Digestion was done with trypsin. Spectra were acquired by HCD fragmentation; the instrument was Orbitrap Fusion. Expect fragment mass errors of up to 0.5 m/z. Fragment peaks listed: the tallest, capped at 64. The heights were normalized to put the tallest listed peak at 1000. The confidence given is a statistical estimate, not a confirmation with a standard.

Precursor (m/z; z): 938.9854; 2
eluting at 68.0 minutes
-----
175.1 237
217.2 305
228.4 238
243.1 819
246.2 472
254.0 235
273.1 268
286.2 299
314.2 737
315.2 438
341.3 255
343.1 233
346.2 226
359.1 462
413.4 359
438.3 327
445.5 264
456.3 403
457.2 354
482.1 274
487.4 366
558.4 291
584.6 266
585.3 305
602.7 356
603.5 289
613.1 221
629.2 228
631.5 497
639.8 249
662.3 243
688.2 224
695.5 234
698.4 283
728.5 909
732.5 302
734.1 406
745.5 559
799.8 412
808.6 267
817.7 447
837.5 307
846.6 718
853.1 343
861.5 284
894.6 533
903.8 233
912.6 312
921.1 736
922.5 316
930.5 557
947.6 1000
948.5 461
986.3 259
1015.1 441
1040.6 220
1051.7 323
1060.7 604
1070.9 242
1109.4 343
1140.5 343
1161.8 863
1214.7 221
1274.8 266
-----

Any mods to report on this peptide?
No modification to report.

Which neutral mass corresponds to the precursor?
In daltons, 1875.956, from (m/z − 1.00728) × 2.

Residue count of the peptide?
Peptide length = 18 residues.

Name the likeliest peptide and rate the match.
  SGTLDELTLTTNGSQLAR (confidence 99%)

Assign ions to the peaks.
* 175.1 = y1+
* 487.4 = y4+
* 631.5 = y6+
* 745.5 = y7+
* 846.6 = y8+
* 947.6 = y9+
* 1060.7 = y10+
* 1161.8 = y11+
* 1274.8 = y12+
* 629.2 = y12-H2O++
* 341.3 = b4-H2O+
* 456.3 = b5-H2O+
* 585.3 = b6-H2O+
* 698.4 = b7-H2O+
* 912.6 = b9-H2O+
* 246.2 = y2+ or b3+
* 948.5 = y9+ iso1